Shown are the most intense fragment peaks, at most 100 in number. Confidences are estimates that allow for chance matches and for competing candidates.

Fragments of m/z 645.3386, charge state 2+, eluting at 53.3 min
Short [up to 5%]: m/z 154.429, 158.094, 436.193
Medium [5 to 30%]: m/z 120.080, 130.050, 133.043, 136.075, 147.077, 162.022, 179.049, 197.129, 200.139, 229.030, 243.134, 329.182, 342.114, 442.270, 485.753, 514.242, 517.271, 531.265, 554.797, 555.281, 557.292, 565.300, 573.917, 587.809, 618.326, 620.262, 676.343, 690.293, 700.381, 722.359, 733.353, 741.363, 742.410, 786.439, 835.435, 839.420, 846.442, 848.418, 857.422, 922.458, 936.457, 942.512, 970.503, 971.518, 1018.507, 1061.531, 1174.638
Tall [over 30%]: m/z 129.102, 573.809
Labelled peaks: 848.42 is y8 | 200.14 is b2 | 329.18 is b3 | 442.27 is b4 | 557.29 is b5 | 742.41 is b7 | 857.42 is b8 | 1061.53 is b10 | 531.27 is b10++ | 587.81 is b11++ | 839.42 is b8-H2O | 120.08 is imm F
Rank 1: KAELN[+0.9840]GKDGFIP (confidence 0.99)
Chemical formula: C58H92N14O19
Precursor mass error: -2.8 ppm
Cleavages seen: 8 of 11
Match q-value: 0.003
Precursor neutral mass: 1288.663 Da
Order not shown by the fragments: K1-A2, G6-K7, G9-F10

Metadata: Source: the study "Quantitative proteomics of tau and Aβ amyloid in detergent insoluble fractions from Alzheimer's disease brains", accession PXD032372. The material is from Homo sapiens. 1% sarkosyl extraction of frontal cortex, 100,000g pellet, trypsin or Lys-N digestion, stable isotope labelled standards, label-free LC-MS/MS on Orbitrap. Sample details: material: frontal cortex; clinical group: Alzheimer's disease. Protease used: Lys-N. Tandem mass spectra were obtained on Orbitrap Eclipse by means of HCD fragmentation.